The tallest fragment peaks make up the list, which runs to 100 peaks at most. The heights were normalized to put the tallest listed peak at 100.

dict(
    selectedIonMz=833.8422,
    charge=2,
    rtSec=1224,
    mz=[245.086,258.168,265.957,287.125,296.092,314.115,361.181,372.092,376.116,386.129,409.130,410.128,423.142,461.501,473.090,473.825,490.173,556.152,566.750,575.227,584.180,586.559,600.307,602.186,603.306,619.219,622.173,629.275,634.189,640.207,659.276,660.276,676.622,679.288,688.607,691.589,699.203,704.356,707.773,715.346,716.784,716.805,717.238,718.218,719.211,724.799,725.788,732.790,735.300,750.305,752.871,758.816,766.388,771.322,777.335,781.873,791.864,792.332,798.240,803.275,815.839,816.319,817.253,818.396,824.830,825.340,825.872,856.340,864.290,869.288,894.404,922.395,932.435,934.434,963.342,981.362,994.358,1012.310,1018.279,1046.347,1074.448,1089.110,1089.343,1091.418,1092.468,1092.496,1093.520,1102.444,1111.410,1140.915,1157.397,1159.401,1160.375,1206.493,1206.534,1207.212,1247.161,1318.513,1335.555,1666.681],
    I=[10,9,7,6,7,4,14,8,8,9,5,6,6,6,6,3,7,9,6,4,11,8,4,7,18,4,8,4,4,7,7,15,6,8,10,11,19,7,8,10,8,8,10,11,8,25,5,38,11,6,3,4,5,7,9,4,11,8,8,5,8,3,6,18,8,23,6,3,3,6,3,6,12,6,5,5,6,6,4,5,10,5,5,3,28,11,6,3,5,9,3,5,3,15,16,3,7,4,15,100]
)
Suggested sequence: EAMENC(+57.02)NNTEIEGR (very high, 99%)
PTMs: carbamidomethylation on C6
Precursor error: -1.5 ppm
Intensity explained: 32%
Bonds covered: 7 of 13
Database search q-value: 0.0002
Observed mass: 1665.670 Da
Matched peaks: 314.115 -> b3-H2O, 361.181 -> y3, 603.306 -> y5, 659.276 -> y11-H2O²⁺, 704.356 -> y6, 717.238 -> b6-H2O, 718.218 -> b6-NH3, 724.799 -> y12-H2O²⁺, 818.396 -> y7, 824.830 -> prec-H2O²⁺, 932.435 -> y8, 1074.448 -> y9-H2O, 1092.468 -> y9, 1318.513 -> y11-NH3, 1335.555 -> y11, 1666.681 -> prec

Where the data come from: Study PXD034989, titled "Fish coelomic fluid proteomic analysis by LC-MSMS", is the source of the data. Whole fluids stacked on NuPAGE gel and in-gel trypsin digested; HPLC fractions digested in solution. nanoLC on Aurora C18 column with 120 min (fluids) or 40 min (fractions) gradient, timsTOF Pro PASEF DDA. Enzyme used for proteolysis: trypsin. For these measurements the instrument was timsTOF Pro.